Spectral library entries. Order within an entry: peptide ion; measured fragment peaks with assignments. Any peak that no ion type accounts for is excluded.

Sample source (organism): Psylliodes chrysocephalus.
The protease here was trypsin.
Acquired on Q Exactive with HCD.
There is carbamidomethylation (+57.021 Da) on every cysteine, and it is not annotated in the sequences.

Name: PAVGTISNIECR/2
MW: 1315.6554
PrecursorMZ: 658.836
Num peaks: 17
141.1021 379 a2
169.0970 999 b2
175.1188 377 y1
215.1389 448 int. TI
228.1338 175 int. NI
243.1336 304 int. IE
258.1446 138 int. VGT
268.1655 236 b3
335.1490 138 y2
408.2238 110 b5-18
649.8294 154 precursor-18^2
778.3514 395 y6
891.4327 211 y7
992.4833 143 y8
1049.5033 588 y9
1148.5729 351 y10
1219.6099 162 y11
Confidence: confident

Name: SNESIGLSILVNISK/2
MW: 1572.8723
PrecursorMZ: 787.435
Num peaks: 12
129.1023 444 y1-18
147.1127 284 y1
202.0822 683 b2
234.1452 238 y2
331.1241 376 b3
400.1449 419 b4-18
418.1568 262 b4
461.2721 399 y4
560.3407 233 y5
673.4266 253 y6
873.5412 490 y8
1043.6469 999 y10
Confidence: probable